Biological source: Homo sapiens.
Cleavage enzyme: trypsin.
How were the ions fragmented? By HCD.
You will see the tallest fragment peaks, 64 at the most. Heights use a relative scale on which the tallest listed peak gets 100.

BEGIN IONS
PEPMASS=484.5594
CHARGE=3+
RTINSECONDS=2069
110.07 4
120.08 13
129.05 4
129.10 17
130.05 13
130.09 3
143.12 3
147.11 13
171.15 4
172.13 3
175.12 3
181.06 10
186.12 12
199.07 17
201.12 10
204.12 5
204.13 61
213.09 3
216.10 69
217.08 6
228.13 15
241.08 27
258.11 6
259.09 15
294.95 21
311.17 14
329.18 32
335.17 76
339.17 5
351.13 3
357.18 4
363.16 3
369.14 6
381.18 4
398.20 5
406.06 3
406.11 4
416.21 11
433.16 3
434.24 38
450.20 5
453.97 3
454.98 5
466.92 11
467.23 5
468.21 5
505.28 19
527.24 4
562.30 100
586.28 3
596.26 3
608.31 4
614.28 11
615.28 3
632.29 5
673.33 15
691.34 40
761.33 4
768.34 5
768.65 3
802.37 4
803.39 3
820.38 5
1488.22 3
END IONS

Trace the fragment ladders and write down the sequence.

For the precursor at m/z 484.5594 in charge state 3+, the neutral mass is 1450.656 Da.

y series, C-terminal end first, starting from the mass of water plus a proton (19.018):
y1 147.11: +128.09 = K
y2 204.13: +57.02 = G
y3 335.17: +131.04 = M
y4 434.24: +99.07 = V
y5 505.28: +71.04 = A
y6 562.30: +57.02 = G
y7 691.34: +129.04 = E
y8 820.38: +129.04 = E
Going from the last y ion to the whole peptide (MH+): 631.28 = a gap (residues unknown)

Reading the b ions from the N-terminus, with a proton (1.007) as the start:
b2 216.10: +215.09 = a gap, perhaps N + T, or Q + S
b3 329.18: +113.08 = L/I
b4 416.21: +87.03 = S
b6 632.29: +216.08 = a gap, perhaps D + T, or E + S
b7 761.33: +129.04 = E

From these steps alone: (215.09 Da)LS(216.08 Da)EEGAVMGK. L = Leu or Ile.

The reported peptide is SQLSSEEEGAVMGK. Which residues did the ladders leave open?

SQ weighs 215.091, for the gap of 215.09.
SE weighs 216.075, for the gap of 216.08.
Whole peptide: calculated 1450.661 Da, measured 1450.656.

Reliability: confident
Annotation: 147.11 y1, 204.13 y2, 335.17 y3, 434.24 y4, 505.28 y5, 562.30 y6, 691.34 y7, 820.38 y8, 216.10 b2, 329.18 b3, 416.21 b4, 632.29 b6, 761.33 b7, 129.10 y1-H2O, 130.09 y1-NH3, 186.12 y2-H2O, 673.33 y7-H2O, 802.37 y8-H2O, 199.07 b2-NH3, 311.17 b3-H2O, 398.20 b4-H2O, 614.28 b6-H2O, 201.12 int. LS, 217.08 int. SE, 228.13 int. GAV, 241.08 int. EE-H2O, 258.11 int. EGA, 259.09 int. EE, 357.18 int. EGAV, 433.16 int. SSEE